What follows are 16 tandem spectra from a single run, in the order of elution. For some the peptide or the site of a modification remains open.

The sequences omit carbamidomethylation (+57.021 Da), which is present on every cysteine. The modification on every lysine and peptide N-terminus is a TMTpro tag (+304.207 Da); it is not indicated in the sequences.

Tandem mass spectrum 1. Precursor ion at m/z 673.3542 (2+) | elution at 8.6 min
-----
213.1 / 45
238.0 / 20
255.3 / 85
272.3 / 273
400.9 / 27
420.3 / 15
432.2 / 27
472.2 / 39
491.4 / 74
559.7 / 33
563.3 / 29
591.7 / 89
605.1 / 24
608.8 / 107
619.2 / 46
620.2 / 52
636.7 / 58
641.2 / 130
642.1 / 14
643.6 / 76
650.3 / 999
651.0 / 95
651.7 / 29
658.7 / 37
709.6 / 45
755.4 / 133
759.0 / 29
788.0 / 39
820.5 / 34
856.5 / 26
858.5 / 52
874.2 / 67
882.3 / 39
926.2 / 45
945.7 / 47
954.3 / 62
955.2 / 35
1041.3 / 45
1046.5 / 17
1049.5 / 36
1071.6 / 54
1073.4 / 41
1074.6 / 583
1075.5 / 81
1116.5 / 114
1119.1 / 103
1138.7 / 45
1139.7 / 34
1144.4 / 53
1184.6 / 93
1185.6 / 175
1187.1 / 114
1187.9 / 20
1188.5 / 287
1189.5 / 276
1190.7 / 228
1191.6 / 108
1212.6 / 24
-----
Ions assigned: 272.3 y2 +PR; 472.2 y4 +AE; 755.4 y7 +PAS(+27.99); 591.7 b3 +SAQ; 945.7 b7; 1074.6 b8 +E; 255.3 y2-NH3; 641.2 y6-NH3; 856.5 b6-H2O; 563.3 a3; 642.1 y6-NH3 iso1; 1075.5 b8 iso1
Peptide call: SAQPAS(+27.99)AEPR
Est. probability: 0.50
Lower-ranked matches: S(+27.99)AQPASAEPR, probability 0.40
These differ only in where the modification sits.
Protein: Talin-1 (Tln1, P26039); Neutral mass: 1344.694 Da

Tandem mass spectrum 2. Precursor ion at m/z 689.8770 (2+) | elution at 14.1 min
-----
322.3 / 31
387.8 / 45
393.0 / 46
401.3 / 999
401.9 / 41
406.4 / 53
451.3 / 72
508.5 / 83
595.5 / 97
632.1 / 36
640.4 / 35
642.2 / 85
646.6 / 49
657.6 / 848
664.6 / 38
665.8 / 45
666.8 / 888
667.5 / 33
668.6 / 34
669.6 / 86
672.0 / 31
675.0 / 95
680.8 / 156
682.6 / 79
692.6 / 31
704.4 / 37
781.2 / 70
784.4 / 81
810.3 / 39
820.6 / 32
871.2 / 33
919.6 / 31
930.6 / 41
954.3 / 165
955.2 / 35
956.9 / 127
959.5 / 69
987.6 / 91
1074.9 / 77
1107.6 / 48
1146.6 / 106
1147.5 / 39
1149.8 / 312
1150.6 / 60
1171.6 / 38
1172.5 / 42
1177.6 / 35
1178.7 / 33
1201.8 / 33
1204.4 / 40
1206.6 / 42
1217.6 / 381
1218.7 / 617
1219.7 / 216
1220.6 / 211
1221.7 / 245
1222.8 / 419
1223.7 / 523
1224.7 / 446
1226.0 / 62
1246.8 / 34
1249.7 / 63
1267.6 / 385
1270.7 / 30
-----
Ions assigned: 451.3 y1 +K; 508.5 y2 +G; 595.5 y3 +S; 930.6 y6 +GYS(+27.99); 987.6 y7 +G; 669.6 b4; 784.4 b5 +S(+27.99); 692.6 y4-H2O; 680.8 precursor-H2O^2+
Peptide call: SGGYS(+27.99)SGK
Est. probability: 0.35
Lower-ranked matches: S(+27.99)GGYSSGK, probability 0.05
These differ only in where the modification sits.
Neutral mass: 1377.739 Da

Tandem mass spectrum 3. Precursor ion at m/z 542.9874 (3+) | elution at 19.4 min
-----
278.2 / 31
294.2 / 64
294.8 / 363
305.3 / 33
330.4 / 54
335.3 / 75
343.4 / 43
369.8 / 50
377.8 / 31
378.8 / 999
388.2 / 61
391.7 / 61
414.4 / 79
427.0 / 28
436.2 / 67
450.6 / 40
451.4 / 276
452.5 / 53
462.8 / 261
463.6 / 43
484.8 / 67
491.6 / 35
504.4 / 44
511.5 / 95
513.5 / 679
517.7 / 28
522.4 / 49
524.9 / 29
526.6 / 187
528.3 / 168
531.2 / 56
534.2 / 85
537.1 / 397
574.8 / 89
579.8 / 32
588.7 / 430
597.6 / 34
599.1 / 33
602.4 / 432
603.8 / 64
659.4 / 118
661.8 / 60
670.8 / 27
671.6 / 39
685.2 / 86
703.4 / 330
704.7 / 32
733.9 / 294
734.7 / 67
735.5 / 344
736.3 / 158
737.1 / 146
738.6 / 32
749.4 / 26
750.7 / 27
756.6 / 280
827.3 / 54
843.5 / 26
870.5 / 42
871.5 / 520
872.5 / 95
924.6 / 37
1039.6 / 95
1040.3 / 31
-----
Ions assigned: 451.4 y1 +K; 294.8 y2^2+ +H; 659.4 y3 +A; 756.6 y4 +P; 378.8 y4^2+; 414.4 y5^2+ +A; 924.6 y6 +P; 462.8 y6^2+; 513.5 y7^2+ +T; 602.4 b3 +PAE; 703.4 b4 +T; 871.5 b6 +PA; 484.8 b7^2+ +P; 1039.6 b8 +A; 588.7 b9^2+ +H; 511.5 b8-H2O^2+; 537.1 precursor-H2O^3+; 452.5 y1 iso1; 872.5 b6 iso1
Peptide call: PAETPAPAHK
Est. probability: 0.99
Cleavages seen: 7 of 9; Protein: Dihydrolipoyllysine-residue succinyltransferase component of 2-oxoglutarate dehydrogenase complex, mitochondrial (Dlst, Q9D2G2); Neutral mass: 1625.940 Da

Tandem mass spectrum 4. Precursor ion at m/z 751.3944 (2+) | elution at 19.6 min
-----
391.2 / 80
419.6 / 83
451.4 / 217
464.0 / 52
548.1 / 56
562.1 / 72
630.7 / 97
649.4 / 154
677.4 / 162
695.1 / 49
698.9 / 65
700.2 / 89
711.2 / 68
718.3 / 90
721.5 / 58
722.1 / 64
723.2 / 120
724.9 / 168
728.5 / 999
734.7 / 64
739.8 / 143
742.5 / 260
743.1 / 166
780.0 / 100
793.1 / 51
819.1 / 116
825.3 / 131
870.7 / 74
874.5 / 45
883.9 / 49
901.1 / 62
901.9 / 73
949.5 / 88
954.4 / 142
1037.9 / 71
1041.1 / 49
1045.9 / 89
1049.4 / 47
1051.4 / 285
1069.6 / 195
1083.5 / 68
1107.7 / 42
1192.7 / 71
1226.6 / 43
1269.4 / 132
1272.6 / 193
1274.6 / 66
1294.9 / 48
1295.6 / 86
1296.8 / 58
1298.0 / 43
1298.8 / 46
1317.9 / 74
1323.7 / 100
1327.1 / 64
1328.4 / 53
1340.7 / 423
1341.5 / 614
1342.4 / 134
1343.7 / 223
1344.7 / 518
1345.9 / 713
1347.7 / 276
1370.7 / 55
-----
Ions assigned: 451.4 y1 +K; 825.3 y4 +S(+27.99)MQ; 954.4 y5 +E; 1083.5 y6 +E; 548.1 b2 +NE; 677.4 b3 +E; 1051.4 b6 +S(+27.99)MQ; 391.2 a1; 649.4 a3; 742.5 precursor-H2O^2+
Peptide call: NEES(+27.99)MQK
Est. probability: 0.80
Neutral mass: 1500.774 Da

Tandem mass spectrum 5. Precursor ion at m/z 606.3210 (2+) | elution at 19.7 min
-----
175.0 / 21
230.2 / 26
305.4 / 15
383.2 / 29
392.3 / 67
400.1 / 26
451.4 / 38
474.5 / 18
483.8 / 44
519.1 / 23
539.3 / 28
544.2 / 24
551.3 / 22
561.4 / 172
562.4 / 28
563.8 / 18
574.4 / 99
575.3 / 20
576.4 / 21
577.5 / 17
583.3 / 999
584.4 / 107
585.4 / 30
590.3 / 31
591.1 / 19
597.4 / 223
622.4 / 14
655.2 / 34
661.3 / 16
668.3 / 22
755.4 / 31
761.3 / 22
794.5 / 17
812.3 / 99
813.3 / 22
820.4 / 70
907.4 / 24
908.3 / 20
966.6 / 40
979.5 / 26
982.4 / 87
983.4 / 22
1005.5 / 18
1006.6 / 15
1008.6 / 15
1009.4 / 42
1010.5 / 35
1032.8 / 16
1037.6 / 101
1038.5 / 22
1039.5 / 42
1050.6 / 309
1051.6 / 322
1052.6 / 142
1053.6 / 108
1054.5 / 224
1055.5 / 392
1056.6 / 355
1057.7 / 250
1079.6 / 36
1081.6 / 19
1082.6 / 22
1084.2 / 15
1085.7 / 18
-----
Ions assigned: 175.0 y1 +R; 544.2 y6; 820.4 y8 +FT(+27.99); 392.3 b1 +S; 539.3 b2 +F; 668.3 b3 +T(+27.99); 755.4 b4 +S; 812.3 b5 +G; 966.6 b7 +PG; 1037.6 b8 +A; 383.2 y4-NH3; 794.5 b5-H2O; 597.4 precursor-H2O^2+; 813.3 b5 iso1; 1038.5 b8 iso1
Peptide call: SFT(+27.99)SGPGAR
Est. probability: 0.35
Neutral mass: 1210.627 Da

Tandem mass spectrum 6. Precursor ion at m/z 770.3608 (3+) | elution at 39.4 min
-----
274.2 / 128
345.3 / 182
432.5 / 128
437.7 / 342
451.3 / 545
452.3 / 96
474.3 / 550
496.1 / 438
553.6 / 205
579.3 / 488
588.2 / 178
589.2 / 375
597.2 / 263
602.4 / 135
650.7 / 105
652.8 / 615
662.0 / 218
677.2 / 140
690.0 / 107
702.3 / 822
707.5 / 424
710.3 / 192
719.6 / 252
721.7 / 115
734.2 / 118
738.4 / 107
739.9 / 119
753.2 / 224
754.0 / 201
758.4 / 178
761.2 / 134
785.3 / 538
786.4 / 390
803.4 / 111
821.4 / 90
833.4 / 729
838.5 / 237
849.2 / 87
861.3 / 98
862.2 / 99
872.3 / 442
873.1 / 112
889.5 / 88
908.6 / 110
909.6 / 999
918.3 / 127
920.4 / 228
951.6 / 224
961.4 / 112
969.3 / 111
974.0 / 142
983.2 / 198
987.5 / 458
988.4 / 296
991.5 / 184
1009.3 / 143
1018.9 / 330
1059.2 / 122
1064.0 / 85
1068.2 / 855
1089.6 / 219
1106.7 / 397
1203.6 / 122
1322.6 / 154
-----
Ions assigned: 274.2 y2 +VR; 345.3 y3 +A; 474.3 y4 +E; 785.3 y7 +PTI; 872.3 y8 +S; 987.5 y9 +D; 1203.6 y11 +SE; 602.4 y11^2+; 677.2 b3 +DEQ; 734.2 b4 +G; 849.2 b5 +S(+27.99); 920.4 b6 +A; 991.5 b7 +A; 1106.7 b8 +D; 597.2 b9^2+ +S; 1322.6 b10 +E; 662.0 b10^2+; 719.6 b11^2+ +D; 862.2 b14^2+ +SPT; 918.3 b15^2+ +I; 983.2 b16^2+ +E; 1018.9 b17^2+ +A; 1068.2 b18^2+ +V; 652.8 b10-H2O^2+; 710.3 b11-H2O^2+; 909.6 b15-H2O^2+; 974.0 b16-H2O^2+; 1059.2 b18-H2O^2+; 821.4 a5; 988.4 y9 iso1
Peptide call: DEQGS(+27.99)AADSEDSPTIEAVR
Est. probability: 0.80
Neutral mass: 2308.061 Da

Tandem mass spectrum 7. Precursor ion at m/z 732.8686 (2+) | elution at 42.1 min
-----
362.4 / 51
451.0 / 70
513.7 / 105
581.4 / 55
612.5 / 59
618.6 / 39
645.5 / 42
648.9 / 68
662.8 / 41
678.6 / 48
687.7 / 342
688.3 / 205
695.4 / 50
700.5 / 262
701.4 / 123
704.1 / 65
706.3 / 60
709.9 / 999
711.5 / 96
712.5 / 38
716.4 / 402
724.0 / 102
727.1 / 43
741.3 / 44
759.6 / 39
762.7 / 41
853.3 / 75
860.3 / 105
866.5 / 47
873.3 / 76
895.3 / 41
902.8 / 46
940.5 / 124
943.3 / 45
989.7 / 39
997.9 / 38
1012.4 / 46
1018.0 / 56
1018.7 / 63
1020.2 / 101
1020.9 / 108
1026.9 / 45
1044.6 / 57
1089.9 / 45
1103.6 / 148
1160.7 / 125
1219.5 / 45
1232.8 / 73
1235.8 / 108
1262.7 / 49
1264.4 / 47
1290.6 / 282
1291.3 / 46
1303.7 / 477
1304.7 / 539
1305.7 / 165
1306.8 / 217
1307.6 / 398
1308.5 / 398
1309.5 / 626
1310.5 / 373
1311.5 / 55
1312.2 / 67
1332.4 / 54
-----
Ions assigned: 706.3 y6; 940.5 y8 +SF; 1103.6 y9 +Y; 362.4 b1 +G; 612.5 b3 +YS; 759.6 b4 +F; 860.3 b5 +T; 1290.6 b9; 688.3 y6-H2O; 741.3 b4-H2O; 1262.7 a9; 724.0 precursor-H2O^2+
Peptide call: GYSFTT(+27.99)TAER
Est. probability: 0.20
Lower-ranked matches: GYSFTTT(+27.99)AER, probability 0.15
These differ only in where the modification sits.
Neutral mass: 1463.723 Da

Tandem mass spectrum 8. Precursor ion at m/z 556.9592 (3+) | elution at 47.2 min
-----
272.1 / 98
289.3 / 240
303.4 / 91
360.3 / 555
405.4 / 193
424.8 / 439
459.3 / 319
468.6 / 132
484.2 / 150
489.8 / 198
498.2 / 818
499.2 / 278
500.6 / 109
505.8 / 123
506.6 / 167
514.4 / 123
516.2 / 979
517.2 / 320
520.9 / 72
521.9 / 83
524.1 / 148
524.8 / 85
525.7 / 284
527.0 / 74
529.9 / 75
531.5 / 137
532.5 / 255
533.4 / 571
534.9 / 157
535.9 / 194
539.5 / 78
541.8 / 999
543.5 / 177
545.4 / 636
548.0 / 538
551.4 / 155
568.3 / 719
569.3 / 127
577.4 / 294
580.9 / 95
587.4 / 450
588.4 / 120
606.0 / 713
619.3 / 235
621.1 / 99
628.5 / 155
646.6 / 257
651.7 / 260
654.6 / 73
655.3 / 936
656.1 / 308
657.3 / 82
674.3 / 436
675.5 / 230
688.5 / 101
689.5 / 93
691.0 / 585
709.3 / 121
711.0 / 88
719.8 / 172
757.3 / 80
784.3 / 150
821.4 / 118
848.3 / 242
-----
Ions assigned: 289.3 y2 +NR; 360.3 y3 +A; 459.3 y4 +V; 516.2 y5 +G; 587.4 y6 +A; 674.3 y7 +S; 821.4 y8 +F; 525.7 y10^2+ +ND; 619.3 b3 +SNI; 848.3 b5 +ND; 541.8 b7^2+ +FS; 577.4 b8^2+ +A; 606.0 b9^2+ +G; 655.3 b10^2+ +V; 691.0 b11^2+ +A; 272.1 y2-NH3; 568.3 b8-H2O^2+; 498.2 b6^2+ or y5-H2O; 517.2 y5 iso1; 588.4 y6 iso1
Peptide call: SNINDFSAGVANR
Est. probability: 0.99
Cleavages seen: 8 of 12; Protein: Glutamine synthetase (Glul, P15105); Neutral mass: 1667.856 Da

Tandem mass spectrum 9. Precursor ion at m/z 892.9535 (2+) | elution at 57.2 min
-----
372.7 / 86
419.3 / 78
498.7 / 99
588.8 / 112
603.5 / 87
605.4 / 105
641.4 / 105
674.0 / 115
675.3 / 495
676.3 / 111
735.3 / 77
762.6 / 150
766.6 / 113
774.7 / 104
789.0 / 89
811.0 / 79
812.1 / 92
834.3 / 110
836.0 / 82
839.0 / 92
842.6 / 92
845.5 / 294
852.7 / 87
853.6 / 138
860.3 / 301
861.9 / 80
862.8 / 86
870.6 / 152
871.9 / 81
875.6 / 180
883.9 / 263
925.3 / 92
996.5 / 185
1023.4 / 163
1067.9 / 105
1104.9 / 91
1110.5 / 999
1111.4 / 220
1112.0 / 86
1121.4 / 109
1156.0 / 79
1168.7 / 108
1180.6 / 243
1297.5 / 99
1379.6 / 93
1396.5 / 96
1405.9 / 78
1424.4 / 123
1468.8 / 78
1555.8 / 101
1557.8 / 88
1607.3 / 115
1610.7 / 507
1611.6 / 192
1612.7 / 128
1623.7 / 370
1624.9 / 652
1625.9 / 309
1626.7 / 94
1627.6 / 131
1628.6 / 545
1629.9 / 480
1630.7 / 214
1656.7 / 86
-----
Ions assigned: 605.4 y5; 860.3 y8 +AAI; 1023.4 y9 +Y; 1110.5 y10 +S; 675.3 b4; 925.3 b6 +SY; 996.5 b7 +A; 1180.6 b9 +AI; 1610.7 b13; 883.9 precursor-H2O^2+; 676.3 b4 iso1; 1111.4 y10 iso1; 1611.6 b13 iso1
Peptide call: GPTDSYAAISEVDR
Est. probability: 0.99
Cleavages seen: 6 of 13; Protein: Clathrin light chain A (Clta, O08585); Neutral mass: 1783.892 Da

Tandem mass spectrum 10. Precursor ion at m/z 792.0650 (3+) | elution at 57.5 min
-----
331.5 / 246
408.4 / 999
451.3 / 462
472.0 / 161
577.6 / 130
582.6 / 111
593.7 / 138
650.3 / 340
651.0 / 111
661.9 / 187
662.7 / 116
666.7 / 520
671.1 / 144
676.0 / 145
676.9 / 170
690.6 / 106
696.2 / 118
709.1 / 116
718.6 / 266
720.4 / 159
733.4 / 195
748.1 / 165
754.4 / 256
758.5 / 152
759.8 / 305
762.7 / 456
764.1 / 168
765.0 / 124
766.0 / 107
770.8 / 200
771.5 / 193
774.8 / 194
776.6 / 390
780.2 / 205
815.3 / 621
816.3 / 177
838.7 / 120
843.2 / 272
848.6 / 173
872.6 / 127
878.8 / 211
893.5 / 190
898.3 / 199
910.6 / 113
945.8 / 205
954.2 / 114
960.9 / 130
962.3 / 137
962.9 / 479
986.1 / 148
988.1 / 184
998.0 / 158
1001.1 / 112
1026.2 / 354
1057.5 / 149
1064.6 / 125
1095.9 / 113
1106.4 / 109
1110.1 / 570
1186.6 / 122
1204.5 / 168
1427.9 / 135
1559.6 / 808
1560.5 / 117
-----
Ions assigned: 451.3 y1 +K; 718.6 y4 +GPI; 815.3 y5 +P; 408.4 y5^2+; 1057.5 y7 +NQ; 1204.5 b8; 1559.6 b11 +LNQ; 962.9 b15^2+; 1106.4 b8-H3PO4; 593.7 b8-H2O^2+; 650.3 b9-H2O^2+; 771.5 b11-H2O^2+; 848.6 b13-H2O^2+; 780.2 b11^2+ or b12-H3PO4^2+; 759.8 precursor-H3PO4^3+; 816.3 y5 iso1; 1560.5 b11 iso1
Peptide call: SQS(+79.97)GEDESLNQPGPIK
Est. probability: 0.80
Lower-ranked matches: S(+79.97)QSGEDESLNQPGPIK, probability 0.10; SQSGEDES(+79.97)LNQPGPIK, probability 0.05
These differ only in where the modification sits.
Protein: Peroxisomal ATPase PEX1 (Pex1, Q5BL07); Neutral mass: 2373.173 Da

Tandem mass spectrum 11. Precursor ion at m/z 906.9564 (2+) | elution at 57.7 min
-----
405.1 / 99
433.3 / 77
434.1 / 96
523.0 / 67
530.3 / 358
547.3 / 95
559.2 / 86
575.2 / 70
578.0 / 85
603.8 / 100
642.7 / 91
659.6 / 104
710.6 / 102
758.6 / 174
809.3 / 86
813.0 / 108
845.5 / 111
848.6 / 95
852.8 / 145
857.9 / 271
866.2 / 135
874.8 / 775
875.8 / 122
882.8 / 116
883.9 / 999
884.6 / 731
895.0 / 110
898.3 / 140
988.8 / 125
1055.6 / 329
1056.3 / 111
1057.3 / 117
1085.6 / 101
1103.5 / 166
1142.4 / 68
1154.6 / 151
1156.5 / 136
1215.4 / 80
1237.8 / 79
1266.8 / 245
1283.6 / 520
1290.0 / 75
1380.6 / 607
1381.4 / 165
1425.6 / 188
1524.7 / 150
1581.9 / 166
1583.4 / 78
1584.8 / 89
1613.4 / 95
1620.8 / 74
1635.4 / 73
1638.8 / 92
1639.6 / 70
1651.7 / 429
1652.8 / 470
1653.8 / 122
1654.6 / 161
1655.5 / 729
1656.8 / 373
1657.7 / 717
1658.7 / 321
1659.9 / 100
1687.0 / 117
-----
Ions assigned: 530.3 y5; 1103.5 y10; 1380.6 y12 +NY; 433.3 b1 +Q; 547.3 b2 +N; 1055.6 b6; 1154.6 b7 +V; 1283.6 b8 +E; 1425.6 b10 +AA; 1524.7 b11 +V; 1638.8 b12 +N; 1085.6 y10-H2O; 1620.8 b12-H2O; 405.1 a1; 1381.4 y12 iso1
Peptide call: QNYS(+27.99)TEVEAAVNR
Est. probability: 0.75
Lower-ranked matches: QNYST(+27.99)EVEAAVNR, probability 0.10
These differ only in where the modification sits.
Neutral mass: 1811.898 Da

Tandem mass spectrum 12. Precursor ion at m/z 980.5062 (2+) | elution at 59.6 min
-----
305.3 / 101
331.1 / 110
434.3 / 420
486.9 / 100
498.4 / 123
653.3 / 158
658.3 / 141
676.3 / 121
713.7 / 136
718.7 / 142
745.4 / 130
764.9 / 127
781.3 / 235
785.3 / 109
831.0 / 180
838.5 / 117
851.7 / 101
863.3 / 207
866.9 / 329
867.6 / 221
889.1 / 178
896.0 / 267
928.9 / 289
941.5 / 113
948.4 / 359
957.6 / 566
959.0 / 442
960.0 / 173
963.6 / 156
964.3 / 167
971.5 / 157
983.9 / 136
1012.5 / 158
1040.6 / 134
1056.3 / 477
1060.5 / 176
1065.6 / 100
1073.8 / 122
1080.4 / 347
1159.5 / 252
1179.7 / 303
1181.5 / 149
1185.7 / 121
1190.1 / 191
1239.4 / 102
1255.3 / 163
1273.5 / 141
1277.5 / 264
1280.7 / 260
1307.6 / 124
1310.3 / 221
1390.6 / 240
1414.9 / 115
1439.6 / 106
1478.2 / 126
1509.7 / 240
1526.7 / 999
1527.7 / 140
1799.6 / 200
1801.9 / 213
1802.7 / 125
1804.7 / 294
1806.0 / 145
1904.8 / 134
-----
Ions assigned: 653.3 y3 +MAK; 781.3 y4 +Q; 1526.7 y11; 434.3 b1 +E; 1179.7 b8; 1307.6 b9 +Q; 1509.7 b11 +MA; 1280.7 y9-H2O; 745.4 b4-H2O; 971.5 precursor-H2O^2+; 1527.7 y11 iso1
Peptide call: EPMTVS(+27.99)SDQMAK
Est. probability: 0.75
Lower-ranked matches: EPMTVSS(+27.99)DQMAK, probability 0.10
These differ only in where the modification sits.
Protein: Carbonic anhydrase 3 (Ca3, P16015); Neutral mass: 1958.998 Da

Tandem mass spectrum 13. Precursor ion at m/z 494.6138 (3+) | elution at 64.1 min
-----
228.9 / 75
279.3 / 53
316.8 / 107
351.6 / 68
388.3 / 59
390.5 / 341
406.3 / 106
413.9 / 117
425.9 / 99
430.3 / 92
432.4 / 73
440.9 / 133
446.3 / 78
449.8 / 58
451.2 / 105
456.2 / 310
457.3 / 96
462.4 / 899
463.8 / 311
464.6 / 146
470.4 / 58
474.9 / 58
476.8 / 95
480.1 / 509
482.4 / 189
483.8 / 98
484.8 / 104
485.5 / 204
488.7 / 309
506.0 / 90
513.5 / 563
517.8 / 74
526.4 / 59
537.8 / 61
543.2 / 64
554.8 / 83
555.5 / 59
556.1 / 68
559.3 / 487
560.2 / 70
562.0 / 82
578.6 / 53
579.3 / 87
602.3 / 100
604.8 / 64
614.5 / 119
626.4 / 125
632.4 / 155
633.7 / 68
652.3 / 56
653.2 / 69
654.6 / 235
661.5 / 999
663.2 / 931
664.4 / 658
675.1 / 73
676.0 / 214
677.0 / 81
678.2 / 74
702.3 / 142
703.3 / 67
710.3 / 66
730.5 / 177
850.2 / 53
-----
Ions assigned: 456.2 y4; 555.5 y5 +V; 702.3 y6 +F; 351.6 y6^2+; 632.4 b3 +QQA; 463.8 b5^2+ +FF; 513.5 b6^2+ +V; 562.0 b7^2+ +P; 488.7 precursor-H2O^3+; 457.3 y4 iso1; 703.3 y6 iso1
Peptide call: QQAFFVPPSR selected as M+1
Est. probability: 0.50
Neutral mass: 1480.820 Da (M+1 peak)

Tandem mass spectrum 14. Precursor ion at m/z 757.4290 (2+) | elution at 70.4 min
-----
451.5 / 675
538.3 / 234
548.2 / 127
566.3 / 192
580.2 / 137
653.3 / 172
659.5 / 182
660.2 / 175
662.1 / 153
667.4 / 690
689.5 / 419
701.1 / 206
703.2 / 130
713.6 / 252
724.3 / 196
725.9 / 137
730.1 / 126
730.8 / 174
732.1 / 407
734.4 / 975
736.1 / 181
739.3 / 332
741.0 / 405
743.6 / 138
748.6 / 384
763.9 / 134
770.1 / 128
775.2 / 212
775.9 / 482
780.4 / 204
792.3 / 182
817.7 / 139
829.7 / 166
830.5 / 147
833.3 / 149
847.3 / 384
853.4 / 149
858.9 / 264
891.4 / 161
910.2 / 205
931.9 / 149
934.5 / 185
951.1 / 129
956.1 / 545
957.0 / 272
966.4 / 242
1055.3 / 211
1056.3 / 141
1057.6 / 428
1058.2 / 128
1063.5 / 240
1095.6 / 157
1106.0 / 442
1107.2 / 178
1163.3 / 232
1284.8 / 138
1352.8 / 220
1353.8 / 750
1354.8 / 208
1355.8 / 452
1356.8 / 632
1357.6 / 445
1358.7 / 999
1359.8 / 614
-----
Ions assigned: 451.5 y1 +K; 580.2 y2 +E; 667.4 y3 +S; 780.4 y4 +L; 966.4 y5 +W; 548.2 b2 +S(+27.99)Q; 734.4 b3 +W; 847.3 b4 +L; 934.5 b5 +S; 1063.5 b6 +E; 748.6 precursor-H2O^2+
Peptide call: S(+27.99)QWLSEK
Est. probability: 0.85
Cleavages seen: 5 of 6; Neutral mass: 1512.843 Da

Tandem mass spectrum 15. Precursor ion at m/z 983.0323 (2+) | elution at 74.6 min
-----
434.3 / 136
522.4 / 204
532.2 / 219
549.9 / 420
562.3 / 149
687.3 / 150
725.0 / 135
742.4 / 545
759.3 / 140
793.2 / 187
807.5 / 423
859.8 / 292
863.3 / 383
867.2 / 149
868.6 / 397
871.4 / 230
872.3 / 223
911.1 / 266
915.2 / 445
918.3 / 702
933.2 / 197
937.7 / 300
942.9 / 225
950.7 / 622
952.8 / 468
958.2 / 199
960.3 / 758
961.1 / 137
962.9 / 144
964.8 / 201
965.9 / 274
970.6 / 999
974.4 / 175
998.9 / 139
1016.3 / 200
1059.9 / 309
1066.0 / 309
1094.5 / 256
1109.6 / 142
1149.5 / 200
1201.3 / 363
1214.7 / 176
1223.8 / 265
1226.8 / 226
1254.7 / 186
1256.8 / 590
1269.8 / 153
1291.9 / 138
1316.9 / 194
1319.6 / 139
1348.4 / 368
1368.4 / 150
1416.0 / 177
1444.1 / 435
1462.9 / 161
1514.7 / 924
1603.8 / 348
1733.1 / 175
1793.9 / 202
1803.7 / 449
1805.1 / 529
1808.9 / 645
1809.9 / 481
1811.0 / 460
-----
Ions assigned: 522.4 y2 +AK; 742.4 y4 +GY; 871.4 y5 +E; 549.9 y7^2+ +LN; 1603.8 y11; 867.2 b5; 1094.5 b7 +LN; 1223.8 b8 +E; 1514.7 b11 +GYA; 434.3 y1-NH3; 974.4 precursor-H2O^2+
Peptide call: GNIYS(+27.99)LNEGYAK
Est. probability: 0.75
Neutral mass: 1964.050 Da

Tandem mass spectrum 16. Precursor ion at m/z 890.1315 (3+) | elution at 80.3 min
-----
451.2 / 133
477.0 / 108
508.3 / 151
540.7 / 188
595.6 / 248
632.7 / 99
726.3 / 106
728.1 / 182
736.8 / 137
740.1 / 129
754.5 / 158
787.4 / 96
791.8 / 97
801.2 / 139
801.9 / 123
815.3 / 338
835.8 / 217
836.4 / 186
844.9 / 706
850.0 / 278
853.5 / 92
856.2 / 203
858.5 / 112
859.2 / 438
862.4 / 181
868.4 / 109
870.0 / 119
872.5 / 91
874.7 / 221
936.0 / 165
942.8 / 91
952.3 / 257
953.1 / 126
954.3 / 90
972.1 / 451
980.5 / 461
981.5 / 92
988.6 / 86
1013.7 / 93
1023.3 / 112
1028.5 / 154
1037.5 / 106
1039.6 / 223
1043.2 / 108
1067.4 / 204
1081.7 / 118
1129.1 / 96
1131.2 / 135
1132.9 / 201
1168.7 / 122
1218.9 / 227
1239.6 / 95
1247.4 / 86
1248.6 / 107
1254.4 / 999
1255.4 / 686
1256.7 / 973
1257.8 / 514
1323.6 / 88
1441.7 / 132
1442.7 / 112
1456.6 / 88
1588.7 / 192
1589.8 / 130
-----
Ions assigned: 451.2 y1 +K; 508.3 y2 +G; 726.3 y4 +MS; 952.3 y6 +PE; 1039.6 y7 +S; 1168.7 y8 +E; 1239.6 y9 +A; 1441.7 y11 +S(+27.99)S; 1588.7 y12 +F; 868.4 b2 +MK; 540.7 b4^2+ +PD; 815.3 b9^2+; 859.2 b10^2+ +S; 972.1 b12^2+ +PE; 1037.5 b13^2+ +M; 850.0 b10-H2O^2+; 1028.5 b13-H2O^2+; 1442.7 y11 iso1; 1589.8 y12 iso1
Peptide call: MKPDFS(+27.99)SAESPEMSGK
Est. probability: 0.40
Lower-ranked matches: MKPDFSS(+27.99)AESPEMSGK, probability 0.40; MKPDFSSAES(+27.99)PEMSGK, probability 0.05
These differ only in where the modification sits.
Protein: Dehydrogenase/reductase SDR family member 1 (Dhrs1, Q99L04); Neutral mass: 2667.373 Da

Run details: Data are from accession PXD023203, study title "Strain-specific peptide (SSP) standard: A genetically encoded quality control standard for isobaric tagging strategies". Source species: Mus musculus. Mouse liver proteins digested with trypsin, peptides labelled with TMTpro 16-plex, pooled 1:1 across channels, C18 SPE; Orbitrap Eclipse LC-MS with hrMS2, SPS-MS3 or RTS-MS3 acquisition, with or without FAIMS. Experimental condition: material: liver; mixed channels: liver from 8 mouse strains (129S1/SvImJ, A/J, C57BL/6J, CAST/EiJ, NOD/ShiLtJ, NZO/HlLtJ, PWK/PhJ, WSB/EiJ). The protease here was trypsin. The peptide ions were fragmented by CID; the mass spectrometer was Orbitrap Eclipse. Low-resolution MS/MS; allow 0.5 m/z on fragment masses.